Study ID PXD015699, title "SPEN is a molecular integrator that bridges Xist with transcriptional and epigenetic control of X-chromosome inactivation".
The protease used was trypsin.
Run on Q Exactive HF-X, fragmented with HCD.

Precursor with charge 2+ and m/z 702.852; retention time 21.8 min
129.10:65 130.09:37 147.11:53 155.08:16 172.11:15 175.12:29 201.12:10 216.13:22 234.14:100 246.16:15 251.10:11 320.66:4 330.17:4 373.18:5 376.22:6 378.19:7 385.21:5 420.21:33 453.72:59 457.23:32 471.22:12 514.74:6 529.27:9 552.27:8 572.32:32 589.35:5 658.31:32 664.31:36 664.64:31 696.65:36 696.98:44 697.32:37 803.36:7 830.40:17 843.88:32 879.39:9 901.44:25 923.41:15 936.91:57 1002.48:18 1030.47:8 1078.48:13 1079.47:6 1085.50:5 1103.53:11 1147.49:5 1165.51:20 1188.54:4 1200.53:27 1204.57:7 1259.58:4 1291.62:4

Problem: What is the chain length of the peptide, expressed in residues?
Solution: Residues: 13.

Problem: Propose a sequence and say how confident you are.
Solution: ISTTTAEEPGRDK
Est. probability: 0.99
Could also be: none close

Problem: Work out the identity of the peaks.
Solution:
- y1-H2O+, 129.10
- y1-NH3+, 130.09
- y1+, 147.11
- b2+, 201.12
- b4-H2O+, 385.21
- y10++, 552.27
- y5+, 572.32
- y7+, 830.40
- y8+, 901.44
- y9+, 1002.48
- y10+, 1103.53
- y11+, 1204.57